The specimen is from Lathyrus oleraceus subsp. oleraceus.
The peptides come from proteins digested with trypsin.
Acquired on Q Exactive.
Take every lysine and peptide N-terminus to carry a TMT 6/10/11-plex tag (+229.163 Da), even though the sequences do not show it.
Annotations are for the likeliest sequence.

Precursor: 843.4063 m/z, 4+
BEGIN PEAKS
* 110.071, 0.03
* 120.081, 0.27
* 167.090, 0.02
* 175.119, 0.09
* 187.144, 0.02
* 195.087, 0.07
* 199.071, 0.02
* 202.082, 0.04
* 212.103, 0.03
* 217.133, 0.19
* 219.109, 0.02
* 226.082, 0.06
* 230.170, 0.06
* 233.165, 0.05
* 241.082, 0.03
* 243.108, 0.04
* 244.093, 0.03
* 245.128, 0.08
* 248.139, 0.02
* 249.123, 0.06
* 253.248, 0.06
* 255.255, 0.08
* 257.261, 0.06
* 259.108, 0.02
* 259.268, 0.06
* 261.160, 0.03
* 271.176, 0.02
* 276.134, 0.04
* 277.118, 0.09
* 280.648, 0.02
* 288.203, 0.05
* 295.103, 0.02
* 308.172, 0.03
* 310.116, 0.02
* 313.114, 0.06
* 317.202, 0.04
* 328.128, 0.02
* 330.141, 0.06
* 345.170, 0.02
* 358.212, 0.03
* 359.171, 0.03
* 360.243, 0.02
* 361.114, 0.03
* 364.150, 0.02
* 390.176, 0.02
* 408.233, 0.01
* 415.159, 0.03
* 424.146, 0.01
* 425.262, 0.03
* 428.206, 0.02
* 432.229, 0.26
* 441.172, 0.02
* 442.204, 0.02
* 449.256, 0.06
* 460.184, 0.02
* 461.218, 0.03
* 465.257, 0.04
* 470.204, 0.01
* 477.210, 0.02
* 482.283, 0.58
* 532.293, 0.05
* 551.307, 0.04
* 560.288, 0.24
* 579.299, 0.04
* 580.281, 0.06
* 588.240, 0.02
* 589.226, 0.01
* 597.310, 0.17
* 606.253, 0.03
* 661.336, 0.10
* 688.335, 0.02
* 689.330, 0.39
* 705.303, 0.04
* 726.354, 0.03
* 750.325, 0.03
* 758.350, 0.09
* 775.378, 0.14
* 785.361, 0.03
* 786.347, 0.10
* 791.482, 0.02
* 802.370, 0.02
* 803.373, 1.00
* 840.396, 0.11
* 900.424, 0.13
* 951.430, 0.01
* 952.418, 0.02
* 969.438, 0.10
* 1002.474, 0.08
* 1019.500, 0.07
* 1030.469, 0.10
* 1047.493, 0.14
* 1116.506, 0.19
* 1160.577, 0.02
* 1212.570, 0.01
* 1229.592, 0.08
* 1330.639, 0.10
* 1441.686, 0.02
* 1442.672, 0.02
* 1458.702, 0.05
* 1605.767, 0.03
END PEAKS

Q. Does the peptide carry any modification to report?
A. Yes. Mods: deamidation on N22.

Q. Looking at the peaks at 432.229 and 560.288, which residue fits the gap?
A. With a residue mass of 128.059, glutamine (Q) matches the gap of 128.059.

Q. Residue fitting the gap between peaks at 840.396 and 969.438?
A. The distance between the peaks is 129.042, which fits the residue mass of glutamate (E), 129.043.

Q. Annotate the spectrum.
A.
imm(H) 110.071
imm(F) 120.081
y1 175.119
int GH 195.087
int SN 202.082
int NP 212.103
int PF-CO 217.133
intact tag 230.170
int FI-CO 233.165
int NQ 243.108
int DQ 244.093
int PF 245.128
int QF-CO 248.139
int FE-CO 249.123
int FE-H2O 259.108
int FI 261.160
y2-NH3 271.176
int QF 276.134
int FE 277.118
y2 288.203
int GHI 308.172
int N[Deamidated]GH 310.116
b1 317.202
int SNQ 330.141
int PFI 358.212
int NPF 359.171
int FES 364.150
int NQF 390.176
y3-NH3 408.233
y3 425.262
b2 432.229
y4-NH3 465.257
int SNQF 477.210
y4 482.283
a3 532.293
b3 560.288
y5-NH3 580.281
y5 597.310
a4 661.336
b4 689.330
y6 726.354
a5 775.378
b5-H2O 785.361
b5-NH3 786.347
b5 803.373
y7 840.396
b6 900.424
y8-H2O 951.430
y8-NH3 952.418
y8 969.438
a7 1019.500
b7-NH3 1030.469
b7 1047.493
y9 1116.506
b8 1160.577
y10-NH3 1212.570
y10 1229.592
y11 1330.639
y12 1458.702
y13 1605.767

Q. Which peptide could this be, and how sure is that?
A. SDQENPFIFESNQFQTLFENEN[Deamidated]GHIR
Confidence in the match: confident, 99%